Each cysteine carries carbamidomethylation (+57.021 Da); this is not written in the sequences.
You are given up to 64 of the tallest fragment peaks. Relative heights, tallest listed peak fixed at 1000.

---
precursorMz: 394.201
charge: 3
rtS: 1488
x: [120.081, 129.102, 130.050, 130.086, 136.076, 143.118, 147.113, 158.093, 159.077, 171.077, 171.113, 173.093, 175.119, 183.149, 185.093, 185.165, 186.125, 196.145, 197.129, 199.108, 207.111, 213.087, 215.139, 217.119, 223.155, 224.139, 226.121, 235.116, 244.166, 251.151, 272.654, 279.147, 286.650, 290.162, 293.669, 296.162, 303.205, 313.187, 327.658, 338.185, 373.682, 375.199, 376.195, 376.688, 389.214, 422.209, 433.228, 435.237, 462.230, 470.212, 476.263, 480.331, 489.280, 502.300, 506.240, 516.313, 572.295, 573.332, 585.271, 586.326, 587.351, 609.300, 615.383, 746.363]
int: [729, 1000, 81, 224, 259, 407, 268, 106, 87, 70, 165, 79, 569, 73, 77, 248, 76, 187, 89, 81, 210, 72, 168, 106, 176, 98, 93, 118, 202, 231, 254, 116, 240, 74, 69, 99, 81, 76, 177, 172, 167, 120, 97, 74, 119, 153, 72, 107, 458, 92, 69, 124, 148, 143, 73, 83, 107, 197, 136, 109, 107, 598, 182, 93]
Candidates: {"HLSPHFSAER": "high, 99%"}
Monoisotopic mass: 1179.5785 Da | Backbone bonds with an ion: 7 of 9 | Neutral mass: 1179.581 Da
Labelled peaks:
F immonium: 120.081
y5: 609.300
y1: 175.119
y4: 462.230
b5²⁺: 286.650
b2: 251.151
a2: 223.155
b3: 338.185
y6²⁺: 373.682
y7²⁺: 422.209
y3: 375.199
b5: 572.295
b4: 435.237
y1-NH3: 158.093
y6: 746.363

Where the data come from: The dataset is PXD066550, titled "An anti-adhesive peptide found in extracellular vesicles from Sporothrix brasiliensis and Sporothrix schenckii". Origin (species): Sporothrix sp. The proteins underwent trypsin digestion. Recorded with HCD fragmentation (instrument: Orbitrap Exploris 480).